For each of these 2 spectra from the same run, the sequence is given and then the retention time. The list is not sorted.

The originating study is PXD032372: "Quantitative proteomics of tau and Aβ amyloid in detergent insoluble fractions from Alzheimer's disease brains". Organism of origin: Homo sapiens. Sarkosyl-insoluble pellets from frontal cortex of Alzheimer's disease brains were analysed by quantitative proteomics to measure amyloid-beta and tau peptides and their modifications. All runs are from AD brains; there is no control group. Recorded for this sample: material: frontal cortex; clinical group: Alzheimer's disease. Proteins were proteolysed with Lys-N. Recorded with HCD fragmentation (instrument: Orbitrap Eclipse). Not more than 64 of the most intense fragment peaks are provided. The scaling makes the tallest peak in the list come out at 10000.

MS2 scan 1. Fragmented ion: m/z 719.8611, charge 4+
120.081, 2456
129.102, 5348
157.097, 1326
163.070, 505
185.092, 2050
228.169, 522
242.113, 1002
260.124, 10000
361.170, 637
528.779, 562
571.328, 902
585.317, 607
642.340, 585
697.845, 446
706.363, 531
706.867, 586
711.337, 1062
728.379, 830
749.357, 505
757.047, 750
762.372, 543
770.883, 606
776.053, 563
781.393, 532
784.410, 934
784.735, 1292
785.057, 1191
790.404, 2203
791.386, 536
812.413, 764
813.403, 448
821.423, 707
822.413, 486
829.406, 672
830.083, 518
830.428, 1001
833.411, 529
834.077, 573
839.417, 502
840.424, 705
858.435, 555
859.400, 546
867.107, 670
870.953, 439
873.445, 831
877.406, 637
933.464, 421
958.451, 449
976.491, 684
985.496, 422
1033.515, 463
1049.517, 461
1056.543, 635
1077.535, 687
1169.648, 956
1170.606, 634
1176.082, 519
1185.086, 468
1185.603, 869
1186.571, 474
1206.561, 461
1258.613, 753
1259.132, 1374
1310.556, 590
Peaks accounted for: 163.070 is y2 | 260.124 is y3 | 361.170 is y4 | 228.169 is b2 | 728.379 is b6 | 985.496 is b8 | 1056.543 is b9 | 528.779 is b9++ | 1169.648 is b10 | 585.317 is b10++ | 642.340 is b11++ | 706.363 is b12++ | 770.883 is b13++ | 821.423 is b14++ | 870.953 is b15++ | 1185.086 is b20++ | 790.404 is b20+++ | 1258.613 is b21++ | 839.417 is b21+++ | 242.113 is y3-H2O | 711.337 is b6-NH3 | 697.845 is b12-NH3++ | 762.372 is b13-NH3++ | 812.413 is b14-H2O++ | 1176.082 is b20-H2O++ | 157.097 is internal PS-CO | 185.092 is internal PS | 120.081 is imm(F) | 706.867 is b12++ 13C
Best candidate: KVLEEEKEAINQETVQQRDTFTPSG
Probability: 99%
Could also be: n/a
tR = 54.7 min

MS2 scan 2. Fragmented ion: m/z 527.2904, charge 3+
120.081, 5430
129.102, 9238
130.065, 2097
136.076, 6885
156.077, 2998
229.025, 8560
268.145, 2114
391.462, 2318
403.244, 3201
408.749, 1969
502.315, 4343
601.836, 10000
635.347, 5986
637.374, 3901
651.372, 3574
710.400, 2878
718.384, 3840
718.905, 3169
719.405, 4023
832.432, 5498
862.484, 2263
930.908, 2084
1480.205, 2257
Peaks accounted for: 635.347 is y5 | 862.484 is y8 | 403.244 is b3 | 502.315 is b4 | 718.384 is b6 | 832.432 is b8 | 601.836 is b11++ | 651.372 is b12++ | 120.081 is imm(F) | 136.076 is imm(Y)
Best candidate: RFVVTDGGITRVYP
Probability: 99%
Could also be: n/a
tR = 65.8 min